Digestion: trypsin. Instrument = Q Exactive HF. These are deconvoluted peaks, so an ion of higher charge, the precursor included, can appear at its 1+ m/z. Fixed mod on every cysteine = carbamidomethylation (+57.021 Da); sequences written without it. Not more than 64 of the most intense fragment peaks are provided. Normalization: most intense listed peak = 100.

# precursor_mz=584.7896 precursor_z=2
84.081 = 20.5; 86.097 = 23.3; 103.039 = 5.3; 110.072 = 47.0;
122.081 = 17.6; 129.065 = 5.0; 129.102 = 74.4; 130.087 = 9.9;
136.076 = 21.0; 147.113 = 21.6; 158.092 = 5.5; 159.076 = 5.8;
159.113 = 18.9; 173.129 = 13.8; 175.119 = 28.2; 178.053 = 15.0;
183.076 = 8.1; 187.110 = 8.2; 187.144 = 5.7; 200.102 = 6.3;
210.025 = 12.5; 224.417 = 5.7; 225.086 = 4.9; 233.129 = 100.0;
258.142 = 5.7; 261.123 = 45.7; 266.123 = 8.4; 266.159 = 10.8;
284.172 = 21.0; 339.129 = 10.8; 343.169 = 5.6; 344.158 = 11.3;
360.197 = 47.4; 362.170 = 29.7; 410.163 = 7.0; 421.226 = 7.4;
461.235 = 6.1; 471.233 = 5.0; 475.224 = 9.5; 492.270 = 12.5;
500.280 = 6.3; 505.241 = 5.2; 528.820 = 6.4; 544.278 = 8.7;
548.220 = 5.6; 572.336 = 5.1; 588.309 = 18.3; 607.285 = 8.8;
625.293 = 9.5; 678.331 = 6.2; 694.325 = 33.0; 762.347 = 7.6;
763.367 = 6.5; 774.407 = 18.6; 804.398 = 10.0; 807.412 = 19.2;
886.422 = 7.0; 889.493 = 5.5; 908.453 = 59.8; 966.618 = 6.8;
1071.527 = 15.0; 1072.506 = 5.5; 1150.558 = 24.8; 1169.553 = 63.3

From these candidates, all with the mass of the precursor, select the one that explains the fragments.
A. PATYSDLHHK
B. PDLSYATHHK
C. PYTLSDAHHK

C, sequence PYTLSDAHHK.

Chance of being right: 0.99
Explained peaks:
| m/z | ion |
|---|---|
| 84.081 | K-17 immonium |
| 86.097 | L/I immonium |
| 110.072 | H immonium |
| 129.102 | y1-18 |
| 130.087 | y1-17 |
| 136.076 | Y immonium |
| 147.113 | y1 |
| 233.129 | a2 |
| 261.123 | b2 |
| 266.159 | y2-18 |
| 284.172 | y2 |
| 344.158 | b3-18 |
| 362.170 | b3 |
| 421.226 | y3 |
| 492.270 | y4 |
| 544.278 | b5-18 |
| 607.285 | y5 |
| 694.325 | y6 |
| 807.412 | y7 |
| 908.453 | y8 |
| 1071.527 | y9 |